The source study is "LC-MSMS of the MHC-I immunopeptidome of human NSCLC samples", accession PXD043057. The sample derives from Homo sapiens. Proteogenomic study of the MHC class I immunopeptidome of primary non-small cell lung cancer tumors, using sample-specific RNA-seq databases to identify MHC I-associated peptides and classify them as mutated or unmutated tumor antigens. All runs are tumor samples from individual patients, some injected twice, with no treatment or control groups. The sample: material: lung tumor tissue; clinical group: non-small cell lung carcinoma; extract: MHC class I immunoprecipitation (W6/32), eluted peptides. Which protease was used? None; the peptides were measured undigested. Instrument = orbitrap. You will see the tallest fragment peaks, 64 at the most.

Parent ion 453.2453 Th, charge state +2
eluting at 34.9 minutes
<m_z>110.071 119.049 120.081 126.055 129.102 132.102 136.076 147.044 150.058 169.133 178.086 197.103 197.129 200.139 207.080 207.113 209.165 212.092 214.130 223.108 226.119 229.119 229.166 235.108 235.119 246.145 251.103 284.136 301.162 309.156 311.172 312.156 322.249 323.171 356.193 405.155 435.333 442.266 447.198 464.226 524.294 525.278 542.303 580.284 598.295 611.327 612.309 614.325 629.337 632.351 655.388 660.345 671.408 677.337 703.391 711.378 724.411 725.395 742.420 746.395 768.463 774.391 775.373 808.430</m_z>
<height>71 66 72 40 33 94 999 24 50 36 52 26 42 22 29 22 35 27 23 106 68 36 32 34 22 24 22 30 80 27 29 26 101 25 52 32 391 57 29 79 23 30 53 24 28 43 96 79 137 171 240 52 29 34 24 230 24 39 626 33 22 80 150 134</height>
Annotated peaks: 132.10 y1 +L, 246.15 y2 +N, 442.27 y4 +PV, 655.39 y6 +GR, 742.42 y7 +S, 251.10 b2 +YS, 464.23 b4 +GR, 660.35 b6 +PV, 774.39 b7 +N, 229.12 y2-17, 724.41 y7-18, 725.40 y7-17, 447.20 b4-17, 223.11 a2, 632.35 a6, 746.40 a7, 169.13 PV-28 internal, 197.13 PV internal, 214.13 GR internal, 301.16 SGR internal, 311.17 PVN internal, 136.08 Y immonium
Likeliest peptide: YSGRPVNL
ID confidence: 98%
Calculated monoisotopic mass: 904.4767 Da; Precursor error: -0.7 ppm; Explained intensity: 53%; Protein: CDK5 regulatory subunit-associated protein 3 (CDK5RAP3, Q96JB5); Protein positions: 494-501; Taxon: Homo sapiens; Neutral mass: 904.476 Da